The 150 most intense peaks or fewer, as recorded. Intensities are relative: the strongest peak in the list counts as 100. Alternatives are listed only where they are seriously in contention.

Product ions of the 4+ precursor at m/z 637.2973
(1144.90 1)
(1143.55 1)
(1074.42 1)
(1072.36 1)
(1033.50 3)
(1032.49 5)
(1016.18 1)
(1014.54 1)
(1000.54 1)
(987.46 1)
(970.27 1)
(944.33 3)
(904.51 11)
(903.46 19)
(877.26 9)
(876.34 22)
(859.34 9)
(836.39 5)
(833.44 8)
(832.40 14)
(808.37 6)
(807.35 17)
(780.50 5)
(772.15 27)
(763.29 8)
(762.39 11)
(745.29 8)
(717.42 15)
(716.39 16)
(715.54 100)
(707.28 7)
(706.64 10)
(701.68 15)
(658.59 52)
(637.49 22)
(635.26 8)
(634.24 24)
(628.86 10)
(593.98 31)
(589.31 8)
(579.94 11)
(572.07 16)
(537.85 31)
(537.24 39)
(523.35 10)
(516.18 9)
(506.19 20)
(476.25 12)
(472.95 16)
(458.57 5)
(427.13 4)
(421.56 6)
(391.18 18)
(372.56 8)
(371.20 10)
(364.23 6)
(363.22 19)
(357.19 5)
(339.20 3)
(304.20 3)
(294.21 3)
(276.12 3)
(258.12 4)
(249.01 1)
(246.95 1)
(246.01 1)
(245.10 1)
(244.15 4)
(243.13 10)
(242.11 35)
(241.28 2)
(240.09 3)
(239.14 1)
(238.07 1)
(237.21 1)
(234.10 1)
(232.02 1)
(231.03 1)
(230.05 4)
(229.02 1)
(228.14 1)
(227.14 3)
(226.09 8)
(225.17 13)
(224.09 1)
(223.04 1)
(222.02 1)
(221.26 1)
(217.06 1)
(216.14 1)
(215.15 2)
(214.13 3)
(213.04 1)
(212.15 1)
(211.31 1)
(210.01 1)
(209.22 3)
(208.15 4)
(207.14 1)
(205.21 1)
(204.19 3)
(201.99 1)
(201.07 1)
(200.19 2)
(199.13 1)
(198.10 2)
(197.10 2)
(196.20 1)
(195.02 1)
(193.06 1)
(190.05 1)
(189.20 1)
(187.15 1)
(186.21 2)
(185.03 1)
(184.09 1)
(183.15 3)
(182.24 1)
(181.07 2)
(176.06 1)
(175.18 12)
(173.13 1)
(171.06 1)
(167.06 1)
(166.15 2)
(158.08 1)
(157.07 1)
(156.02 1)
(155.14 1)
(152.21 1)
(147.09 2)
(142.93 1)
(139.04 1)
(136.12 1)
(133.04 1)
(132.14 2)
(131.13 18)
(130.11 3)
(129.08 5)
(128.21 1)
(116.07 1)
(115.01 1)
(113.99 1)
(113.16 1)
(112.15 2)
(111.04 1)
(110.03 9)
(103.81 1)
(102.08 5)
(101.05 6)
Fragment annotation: 110.03 is immonium H, 175.18 is y1, 304.20 is y2, 391.18 is y3, 472.95 is b7^2, 506.19 is y4, 516.18 is b4, 537.24 is b8^2, 593.98 is b9^2, 634.24 is y5, 635.26 is y5 M+1, 658.59 is b10^2, 715.54 is b11^2, 745.29 is y6-17, 762.39 is y6, 772.15 is b12^2, 807.35 is b6, 808.37 is b6 M+1, 859.34 is y7-17, 876.34 is y7, 877.26 is y7 M+1, 944.33 is b7
Peptide candidates:
* MRLDYQHEIENLQNQQDSER [firm]
Mods: none
Monoisotopic mass: 2545.1616 Da
Error: -0.6 ppm
Cleavages seen: 15 of 19
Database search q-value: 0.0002
Order not fixed by the main ion series: M1-D4, Y5-Q6

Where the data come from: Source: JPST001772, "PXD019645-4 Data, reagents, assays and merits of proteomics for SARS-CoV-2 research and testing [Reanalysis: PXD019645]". The enzyme used for digestion was trypsin. The mass spectrometer was Orbitrap Fusion Lumos. Expect fragment mass errors of up to 0.5 m/z.